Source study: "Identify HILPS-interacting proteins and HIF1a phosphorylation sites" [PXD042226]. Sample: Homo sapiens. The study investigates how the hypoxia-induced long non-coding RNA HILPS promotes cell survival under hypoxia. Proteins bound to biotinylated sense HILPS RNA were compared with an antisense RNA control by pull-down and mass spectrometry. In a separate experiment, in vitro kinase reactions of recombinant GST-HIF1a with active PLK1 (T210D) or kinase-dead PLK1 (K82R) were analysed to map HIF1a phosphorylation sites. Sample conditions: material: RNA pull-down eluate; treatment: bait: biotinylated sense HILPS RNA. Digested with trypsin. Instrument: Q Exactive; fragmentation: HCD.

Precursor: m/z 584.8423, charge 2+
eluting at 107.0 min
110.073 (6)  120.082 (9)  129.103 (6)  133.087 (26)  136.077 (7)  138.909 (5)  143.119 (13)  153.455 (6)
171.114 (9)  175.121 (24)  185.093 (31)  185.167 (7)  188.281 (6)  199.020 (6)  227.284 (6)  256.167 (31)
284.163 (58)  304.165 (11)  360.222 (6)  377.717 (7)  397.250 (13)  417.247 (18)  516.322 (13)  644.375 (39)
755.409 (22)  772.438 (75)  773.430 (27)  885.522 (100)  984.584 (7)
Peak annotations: 143.119 int(AV-CO); 171.114 int(AV); 175.121 y1; 185.093 b2; 256.167 a3; 284.163 b3; 304.165 y2; 377.717 y6-H2O++; 397.250 b4; 417.247 y3; 516.322 y4; 644.375 y5; 755.409 y6-NH3; 772.438 y6; 885.522 y7; 984.584 y8
Sequence: (ac)-AAVLQQVLER
How sure: 99%
Chemical formula: C51H89N15O16
Calculated monoisotopic mass: 1167.6612 Da
Bonds covered: 8 of 9
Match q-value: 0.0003
Organism: Homo sapiens
Order not shown by the fragments: A1-A2